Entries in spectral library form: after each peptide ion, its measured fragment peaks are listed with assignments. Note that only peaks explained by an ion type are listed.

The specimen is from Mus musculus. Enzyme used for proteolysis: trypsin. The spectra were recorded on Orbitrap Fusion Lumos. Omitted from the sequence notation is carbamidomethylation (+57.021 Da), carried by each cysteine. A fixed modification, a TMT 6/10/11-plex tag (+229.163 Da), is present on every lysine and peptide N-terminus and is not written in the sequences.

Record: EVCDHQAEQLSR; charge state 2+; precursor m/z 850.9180
158.09 20 y1-NH3
175.12 56 y1
230.17 90 whole tag
238.13 22 int HQ-CO
266.13 25 int HQ
331.22 45 a1
359.21 75 b1
458.28 28 b2
499.73 53 b6++
503.29 50 y4
599.77 33 b8++
733.34 85 b4
870.40 33 b5
968.49 100 y8
Est. probability: 0.99

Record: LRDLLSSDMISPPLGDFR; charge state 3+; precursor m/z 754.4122
120.08 53 imm(F)
157.10 7 int SP-CO
175.12 18 y1
185.09 11 int SP
230.17 43 whole tag
305.16 7 y2-NH3
307.70 23 b3++
322.19 67 y2
383.19 10 int PLGD
401.22 7 y7++
480.25 9 int PPLGD
556.32 7 b8-H2O++
565.33 100 b8++
597.36 8 b3-NH3
607.32 9 y5
630.85 12 b9++
704.37 26 y6
710.44 7 b4-NH3
801.43 21 y7
888.46 15 y8
1112.62 10 b8-NH3
1129.64 45 b8
1260.68 10 b9
Est. probability: 0.99

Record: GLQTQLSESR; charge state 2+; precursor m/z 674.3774
158.09 27 y1-NH3
175.12 51 y1
217.08 10 int SE
230.11 17 int QT
230.17 100 whole tag
245.12 26 y2-NH3
259.20 13 a1
262.15 98 y2
287.19 39 b1
372.28 31 a2
400.28 38 b2
478.23 15 y4
500.34 14 a3
528.34 61 b3
591.31 12 y5
629.38 36 b4
665.37 15 prec-H2O++
719.37 11 y6
729.45 17 a5
739.43 9 b5-H2O
757.44 65 b5
820.42 19 y7
870.53 25 b6
948.48 14 y8
957.56 17 b7
1061.56 10 y9
1086.60 14 b8
Est. probability: 0.99

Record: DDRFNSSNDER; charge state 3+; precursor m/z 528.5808
120.08 13 imm(F)
157.11 7 y1-H2O
158.09 38 y1-NH3
175.12 100 y1
230.17 13 whole tag
287.14 9 y2-NH3
304.16 53 y2
308.67 5 b3++
345.20 10 b1
460.23 8 b2
583.28 6 b8++
599.30 9 b3-NH3
620.27 7 y5
640.79 22 b9++
746.37 4 b4-NH3
821.35 6 y7
Est. probability: 0.99

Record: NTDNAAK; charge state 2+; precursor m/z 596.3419
230.17 100 whole tag
316.22 10 a1
344.21 23 b1
376.28 42 y1
417.27 7 a2
445.26 8 b2
447.31 26 y2
518.35 18 y3
560.29 49 b3
587.83 20 prec-NH3++
632.39 35 y4
674.33 24 b4
717.37 10 a5
745.37 21 b5
747.42 15 y5
816.41 14 b6
848.47 13 y6
Est. probability: 0.99